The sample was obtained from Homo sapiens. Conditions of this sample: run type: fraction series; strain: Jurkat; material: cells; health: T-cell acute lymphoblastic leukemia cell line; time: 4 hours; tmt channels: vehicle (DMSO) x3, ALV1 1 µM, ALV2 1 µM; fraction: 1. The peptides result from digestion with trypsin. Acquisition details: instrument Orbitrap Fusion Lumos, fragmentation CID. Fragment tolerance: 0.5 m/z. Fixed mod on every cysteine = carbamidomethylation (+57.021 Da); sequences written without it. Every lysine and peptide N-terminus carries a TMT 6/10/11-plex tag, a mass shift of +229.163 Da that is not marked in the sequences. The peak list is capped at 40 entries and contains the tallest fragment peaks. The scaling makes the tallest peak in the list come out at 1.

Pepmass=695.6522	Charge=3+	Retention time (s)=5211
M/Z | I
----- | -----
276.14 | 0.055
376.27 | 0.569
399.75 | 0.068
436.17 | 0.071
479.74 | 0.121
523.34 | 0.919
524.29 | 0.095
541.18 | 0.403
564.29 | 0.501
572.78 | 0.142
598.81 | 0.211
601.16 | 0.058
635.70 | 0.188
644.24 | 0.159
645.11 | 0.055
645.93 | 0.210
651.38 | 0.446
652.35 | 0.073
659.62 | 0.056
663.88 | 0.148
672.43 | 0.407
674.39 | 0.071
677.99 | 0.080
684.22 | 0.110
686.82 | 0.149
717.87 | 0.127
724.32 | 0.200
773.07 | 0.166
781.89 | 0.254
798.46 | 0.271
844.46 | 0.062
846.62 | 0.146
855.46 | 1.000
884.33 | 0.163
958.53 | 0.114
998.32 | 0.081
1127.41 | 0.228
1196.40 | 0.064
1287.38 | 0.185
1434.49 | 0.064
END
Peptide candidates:
#1 CNGYCNECFQFK (0.99)
Chemical formula: C84[13C]8H135N21[15N]2O26S3 | Monoisotopic mass: 2083.9320 Da | Explained intensity: 78% | Protein match: Tumor necrosis factor alpha-induced protein 3 (TNFAIP3, P21580) | Residues: 775-786 | Organism: Homo sapiens | Residues whose order the peaks leave open: C1-Y4
Marked peaks: 376.27: y1, 399.75: y4^2, 479.74: y5^2, 523.34: y2, 524.29: y2+i, 564.29: b7^2, 601.16: y7^2, 635.70: b8-18^2 or b8-17^2, 644.24: b8^2, 651.38: y3, 652.35: y3+i, 672.43: y8-18^2, 717.87: b9^2, 724.32: b4, 773.07: b10-18^2, 781.89: b10^2, 798.46: y4, 846.62: b11-18^2, 855.46: b11^2, 884.33: b5, 958.53: y5, 998.32: b6, 1127.41: b7, 1287.38: b8, 1434.49: b9